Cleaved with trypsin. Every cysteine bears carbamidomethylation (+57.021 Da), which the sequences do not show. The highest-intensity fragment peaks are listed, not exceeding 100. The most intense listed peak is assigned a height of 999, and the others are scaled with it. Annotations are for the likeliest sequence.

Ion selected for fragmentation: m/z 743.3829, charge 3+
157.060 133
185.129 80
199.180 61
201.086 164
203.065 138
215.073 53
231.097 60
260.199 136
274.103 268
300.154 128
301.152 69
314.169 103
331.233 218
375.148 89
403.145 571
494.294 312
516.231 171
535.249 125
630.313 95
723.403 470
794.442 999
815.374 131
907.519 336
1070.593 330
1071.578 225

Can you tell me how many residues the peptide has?
20 residues in total.

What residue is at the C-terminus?
Lysine (K)

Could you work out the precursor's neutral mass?
Computed: 2227.127 Da. Method: (m/z − 1.00728) × 3.

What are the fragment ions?
y2 +LK 260.199, y3 +A 331.233, y4 +Y 494.294, y6 +TQ 723.403, y7 +A 794.442, y8 +L 907.519, y9 +Y 1070.593, b2 +SD 203.065, b3 +A 274.103, b4 +E 403.145, b5 +I 516.231, b8 +LAD 815.374, a4 375.148, int LA 185.129, int AE 201.086, int TE 231.097, int LAD 300.154, int ATQ 301.152, int AEI 314.169

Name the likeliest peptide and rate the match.
SDAEILADITEYLATQYALK
Conf.: 0.99
Lower-ranked matches: none in contention